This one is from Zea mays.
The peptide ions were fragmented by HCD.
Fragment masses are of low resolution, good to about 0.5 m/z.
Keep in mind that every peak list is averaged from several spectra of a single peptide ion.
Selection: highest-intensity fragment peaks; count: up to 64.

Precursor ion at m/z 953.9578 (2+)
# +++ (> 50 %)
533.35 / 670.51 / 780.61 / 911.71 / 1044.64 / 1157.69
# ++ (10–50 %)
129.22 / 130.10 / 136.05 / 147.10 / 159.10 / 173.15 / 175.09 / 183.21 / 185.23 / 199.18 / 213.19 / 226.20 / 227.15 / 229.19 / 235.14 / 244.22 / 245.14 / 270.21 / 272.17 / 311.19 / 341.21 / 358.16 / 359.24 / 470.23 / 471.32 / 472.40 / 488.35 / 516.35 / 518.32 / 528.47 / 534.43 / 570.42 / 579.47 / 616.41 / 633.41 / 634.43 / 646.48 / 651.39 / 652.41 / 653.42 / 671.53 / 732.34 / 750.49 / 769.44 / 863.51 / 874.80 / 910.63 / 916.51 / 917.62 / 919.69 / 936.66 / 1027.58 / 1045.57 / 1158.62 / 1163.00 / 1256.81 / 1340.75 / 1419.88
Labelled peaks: 175.09 = y1; 533.35 = y4; 670.51 = y5; 769.44 = y6; 916.51 = y7; 1044.64 = y8; 1157.69 = y9; 579.47 = y9++; 1256.81 = y10; 1419.88 = y11; 244.22 = b2; 488.35 = b4; 651.39 = b5; 750.49 = b6; 863.51 = b7; 272.17 = y2-NH3; 516.35 = y4-NH3; 652.41 = y5-H2O; 1027.58 = y8-NH3; 226.20 = b2-H2O; 227.15 = b2-NH3; 470.23 = b4-H2O; 732.34 = b6-H2O; 136.05 = Y immonium; 534.43 = y4 13C; 671.53 = y5 13C; 917.62 = y7 13C; 1045.57 = y8 13C; 1158.62 = y9 13C
Assignment: ENEDYVLQFVHPFNR
Certainty: 98%
Competing matches: nothing close
Formula: C87H123N23O26
Calculated monoisotopic mass: 1905.9010 Da
Matched intensity: 56%
Cleavages seen: 10 of 14
Residues the ladder does not order: E1-N2, E3-D4, P12-N14